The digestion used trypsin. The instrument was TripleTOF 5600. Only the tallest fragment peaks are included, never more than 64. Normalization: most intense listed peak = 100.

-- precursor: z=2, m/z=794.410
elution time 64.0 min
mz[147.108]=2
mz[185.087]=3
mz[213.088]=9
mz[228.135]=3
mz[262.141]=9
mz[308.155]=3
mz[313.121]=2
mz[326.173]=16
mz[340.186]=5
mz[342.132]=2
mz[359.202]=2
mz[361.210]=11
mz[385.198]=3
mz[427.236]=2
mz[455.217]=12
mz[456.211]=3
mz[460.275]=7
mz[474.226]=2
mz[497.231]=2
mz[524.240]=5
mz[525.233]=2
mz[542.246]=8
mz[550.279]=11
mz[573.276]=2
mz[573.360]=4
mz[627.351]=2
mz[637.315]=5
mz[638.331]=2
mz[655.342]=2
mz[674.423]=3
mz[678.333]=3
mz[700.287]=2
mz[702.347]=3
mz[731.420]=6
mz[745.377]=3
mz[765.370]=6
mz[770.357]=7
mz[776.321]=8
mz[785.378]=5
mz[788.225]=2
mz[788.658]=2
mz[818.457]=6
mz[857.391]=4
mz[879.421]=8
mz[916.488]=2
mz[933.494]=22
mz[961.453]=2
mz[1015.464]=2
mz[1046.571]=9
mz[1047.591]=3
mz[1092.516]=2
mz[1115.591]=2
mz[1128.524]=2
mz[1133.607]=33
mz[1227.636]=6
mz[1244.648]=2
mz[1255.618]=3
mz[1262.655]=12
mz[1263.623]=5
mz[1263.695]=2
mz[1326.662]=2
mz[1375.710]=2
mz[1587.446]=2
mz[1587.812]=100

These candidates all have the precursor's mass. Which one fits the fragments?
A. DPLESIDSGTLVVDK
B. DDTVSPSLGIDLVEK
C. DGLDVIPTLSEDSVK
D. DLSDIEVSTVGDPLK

A, peptide DPLESIDSGTLVVDK. Count the b and y ions that match: 21 for A, 0 for B, 1 for C and 0 for D.

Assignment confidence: 99%
Matched peaks: y2+ 262.141; y3+ 361.210; y4+ 460.275; y5+ 573.360; y7+ 731.420; y8+ 818.457; y9+ 933.494; y10+ 1046.571; y11+ 1133.607; y12+ 1262.655; y13+ 1375.710; b2+ 213.088; b3+ 326.173; b4+ 455.217; b5+ 542.246; b6+ 655.342; b7+ 770.357; b8+ 857.391; b10+ 1015.464; b11+ 1128.524; b13+ 1326.662; y11-H2O+ 1115.591; y12-H2O+ 1244.648; b3-H2O+ 308.155; b5-H2O+ 524.240; b6-H2O+ 637.315; precursor+ 1587.812; PLE internal 340.186